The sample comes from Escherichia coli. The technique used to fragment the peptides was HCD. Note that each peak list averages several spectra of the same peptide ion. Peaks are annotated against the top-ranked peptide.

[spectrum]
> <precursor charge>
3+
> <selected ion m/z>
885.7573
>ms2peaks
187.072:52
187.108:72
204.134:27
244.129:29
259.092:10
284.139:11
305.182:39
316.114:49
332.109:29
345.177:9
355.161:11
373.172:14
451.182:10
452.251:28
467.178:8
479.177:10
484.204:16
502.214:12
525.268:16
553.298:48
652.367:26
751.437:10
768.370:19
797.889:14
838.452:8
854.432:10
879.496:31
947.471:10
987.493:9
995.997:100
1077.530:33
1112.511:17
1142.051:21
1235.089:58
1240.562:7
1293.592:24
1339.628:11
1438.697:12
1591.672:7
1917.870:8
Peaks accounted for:
187.072  int. GE
187.108  b2+
204.134  y2+
244.129  b3+
259.092  int. EE
284.139  int. PW
305.182  y3+
316.114  int. GEE
345.177  a4+
355.161  b4-H2O+
373.172  b4+
452.251  y4+
479.177  int. GEEY
484.204  b5-H2O+
502.214  b5+
553.298  y5+
652.367  y6+
751.437  y7+
797.889  y15++
854.432  y16++
879.496  y9+
947.471  y17++
987.493  y18-NH3++
995.997  y18++
1077.530  y19++
1142.051  y20++
1235.089  y22++
Interpretation: SVGEEYPWLAERDEDGAVVTFTGK
How sure: 0.99
Other possibilities: none
Calculated monoisotopic mass: 2654.2500 Da
Intensity explained: 81%
Backbone bonds with an ion: 15 of 23
From protein: Molybdopterin synthase catalytic subunit (moaE, P30749)